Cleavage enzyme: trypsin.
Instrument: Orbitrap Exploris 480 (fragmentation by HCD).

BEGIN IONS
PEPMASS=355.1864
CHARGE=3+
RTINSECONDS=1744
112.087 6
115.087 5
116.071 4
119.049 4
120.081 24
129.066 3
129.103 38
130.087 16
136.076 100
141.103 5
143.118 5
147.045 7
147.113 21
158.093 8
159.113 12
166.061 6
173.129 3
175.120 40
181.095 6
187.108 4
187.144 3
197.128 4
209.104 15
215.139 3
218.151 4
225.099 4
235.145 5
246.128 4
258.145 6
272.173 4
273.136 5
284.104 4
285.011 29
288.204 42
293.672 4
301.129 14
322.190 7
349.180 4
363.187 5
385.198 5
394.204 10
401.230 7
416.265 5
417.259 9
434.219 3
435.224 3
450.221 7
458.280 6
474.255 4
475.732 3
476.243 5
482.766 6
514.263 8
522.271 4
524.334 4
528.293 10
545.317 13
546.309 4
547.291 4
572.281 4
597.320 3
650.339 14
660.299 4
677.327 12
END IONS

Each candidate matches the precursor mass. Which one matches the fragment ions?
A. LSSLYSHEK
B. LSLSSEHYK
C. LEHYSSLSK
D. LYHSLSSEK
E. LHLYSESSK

Option D. Looking at matched b and y ions, we get 2 for A, 2 for B, 2 for C, 6 for D and 3 for E.

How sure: 0.99
Annotated peaks:
- y1-H2O, 129.10
- y1-NH3, 130.09
- imm. Y, 136.08
- y1, 147.11
- y2-H2O, 258.15
- precursor-H2O^3, 349.18
- y3, 363.19
- y7-H2O^2, 385.20
- y7^2, 394.20
- y4, 450.22
- y8^2, 475.73
- y6, 650.34